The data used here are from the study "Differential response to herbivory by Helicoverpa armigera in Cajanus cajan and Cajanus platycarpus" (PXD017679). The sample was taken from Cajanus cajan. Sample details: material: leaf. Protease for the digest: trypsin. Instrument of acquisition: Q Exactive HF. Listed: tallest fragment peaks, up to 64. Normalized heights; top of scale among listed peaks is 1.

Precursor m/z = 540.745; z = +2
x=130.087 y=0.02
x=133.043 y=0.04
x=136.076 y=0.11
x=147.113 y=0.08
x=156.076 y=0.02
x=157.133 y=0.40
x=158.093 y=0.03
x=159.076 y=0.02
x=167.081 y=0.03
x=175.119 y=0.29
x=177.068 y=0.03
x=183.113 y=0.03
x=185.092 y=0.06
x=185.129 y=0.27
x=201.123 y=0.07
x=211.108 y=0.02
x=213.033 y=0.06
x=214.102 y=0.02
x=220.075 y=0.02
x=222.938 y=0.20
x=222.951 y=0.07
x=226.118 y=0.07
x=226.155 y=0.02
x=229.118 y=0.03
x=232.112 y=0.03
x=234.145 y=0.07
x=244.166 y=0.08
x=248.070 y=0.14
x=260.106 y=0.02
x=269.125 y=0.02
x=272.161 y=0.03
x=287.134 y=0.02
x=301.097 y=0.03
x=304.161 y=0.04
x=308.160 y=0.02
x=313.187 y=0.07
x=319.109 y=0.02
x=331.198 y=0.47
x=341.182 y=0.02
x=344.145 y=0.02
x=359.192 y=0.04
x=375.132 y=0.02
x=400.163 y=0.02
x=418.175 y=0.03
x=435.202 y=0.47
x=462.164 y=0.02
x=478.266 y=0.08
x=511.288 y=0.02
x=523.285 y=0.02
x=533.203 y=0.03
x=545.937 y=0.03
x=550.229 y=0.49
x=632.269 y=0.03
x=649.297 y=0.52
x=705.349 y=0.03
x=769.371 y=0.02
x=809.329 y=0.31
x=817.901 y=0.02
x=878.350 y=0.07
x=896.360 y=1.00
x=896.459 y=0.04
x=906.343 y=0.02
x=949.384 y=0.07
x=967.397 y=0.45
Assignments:
175.119 y1 +R
304.161 y2 +E
435.202 y3 +M
550.229 y4 +D
649.297 y5 +V
809.329 y6 +C[Carbamidomethyl]
896.360 y7 +S
967.397 y8 +A
185.129 b2 +LA
272.161 b3 +S
158.093 y1-NH3
287.134 y2-NH3
418.175 y3-NH3
533.203 y4-NH3
632.269 y5-NH3
878.350 y7-H2O
949.384 y8-H2O
157.133 a2
244.166 a3
159.076 int(AS)
220.075 int(SC[Carbamidomethyl]-CO)
232.112 int(C[Carbamidomethyl]V-CO)
248.070 int(SC[Carbamidomethyl])
260.106 int(C[Carbamidomethyl]V)
301.097 int(ASC[Carbamidomethyl]-H2O)
319.109 int(ASC[Carbamidomethyl])
375.132 int(C[Carbamidomethyl]VD)
462.164 int(SC[Carbamidomethyl]VD)
133.043 imm C(cam)
Sequence: LASC[Carbamidomethyl]VDMER
P(correct): 0.99
Chemical formula: C42H73N13O16S2
Monoisotopic mass: 1079.4740 Da
Bond coverage: 8 of 8
Observed mass: 1079.475 Da